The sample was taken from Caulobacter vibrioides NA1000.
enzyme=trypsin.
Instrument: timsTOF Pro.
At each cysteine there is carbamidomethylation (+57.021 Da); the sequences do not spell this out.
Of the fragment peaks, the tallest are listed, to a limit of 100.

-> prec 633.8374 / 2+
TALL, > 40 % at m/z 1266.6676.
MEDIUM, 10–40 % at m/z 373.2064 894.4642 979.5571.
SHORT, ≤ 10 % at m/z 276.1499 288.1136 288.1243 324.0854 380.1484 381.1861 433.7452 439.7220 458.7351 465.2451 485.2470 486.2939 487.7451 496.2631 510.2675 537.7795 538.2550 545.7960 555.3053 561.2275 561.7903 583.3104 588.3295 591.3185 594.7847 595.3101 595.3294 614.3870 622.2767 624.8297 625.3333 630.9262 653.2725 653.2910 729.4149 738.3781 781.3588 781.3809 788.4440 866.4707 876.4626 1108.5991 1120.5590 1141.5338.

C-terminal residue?
The residue is lysine (K).

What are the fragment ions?
276.15 y2, 373.21 y3, 486.29 y4, 614.39 y5, 729.41 y6, 866.47 y7, 433.75 y7^2, 979.56 y8, 1108.60 y9, 288.12 b3, 538.26 b5, 653.29 b6, 781.38 b7, 894.46 b8, 496.26 b9^2, 1120.56 b10, 545.80 y9-H2O^2, 876.46 b8-H2O, 487.75 b9-NH3^2, 510.27 a5, 624.83 precursor-H2O^2, 625.33 precursor-NH3^2, 1266.67 precursor, 381.19 internal HDK

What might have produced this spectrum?
SAELHDKLPEK
Probability: 99%

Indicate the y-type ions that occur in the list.
y2, y3, y4, y5, y6, y7, y8 and y9.

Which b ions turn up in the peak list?
b3, b5, b6, b7, b8, b9 and b10.

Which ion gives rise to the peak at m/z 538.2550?
m/z 538.2550 = b5; the first 5 residues (SAELH), charge 1+.

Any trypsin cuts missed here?
Yes, 1: after K7.